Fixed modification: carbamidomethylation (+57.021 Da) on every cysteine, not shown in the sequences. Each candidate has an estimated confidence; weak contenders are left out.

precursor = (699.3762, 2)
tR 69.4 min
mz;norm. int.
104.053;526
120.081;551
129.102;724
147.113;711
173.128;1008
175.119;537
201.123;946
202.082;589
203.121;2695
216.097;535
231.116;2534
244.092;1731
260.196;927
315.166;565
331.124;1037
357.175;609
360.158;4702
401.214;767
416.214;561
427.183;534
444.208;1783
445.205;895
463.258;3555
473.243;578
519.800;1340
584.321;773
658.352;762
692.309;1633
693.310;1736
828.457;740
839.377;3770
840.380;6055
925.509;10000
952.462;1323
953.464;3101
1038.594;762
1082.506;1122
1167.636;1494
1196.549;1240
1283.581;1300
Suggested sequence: MVELPGIKEPER
Chance of being right: 0.99
Theoretical neutral mass: 1396.7384 Da
Precursor error: -0.4 ppm
Explained intensity: 48%
Neutral mass: 1396.738 Da
Stretches of unproven order: M1-V2, G6-I7, K8-E9, P10-E11
Assignments: 104.05 -> M immonium; 175.12 -> y_1; 203.12 -> a_2; 231.12 -> b_2; 360.16 -> b_3; 401.21 -> y_3; 463.26 -> y_8++; 473.24 -> b_4; 519.80 -> y_9++; 584.32 -> y_10++; 658.35 -> y_5; 828.46 -> y_7; 925.51 -> y_8; 1038.59 -> y_9; 1167.64 -> y_10

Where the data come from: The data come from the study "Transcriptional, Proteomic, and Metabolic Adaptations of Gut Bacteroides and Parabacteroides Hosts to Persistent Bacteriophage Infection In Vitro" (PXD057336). Digestion enzyme: trypsin. Instrument = Orbitrap Exploris 480; fragmentation = HCD.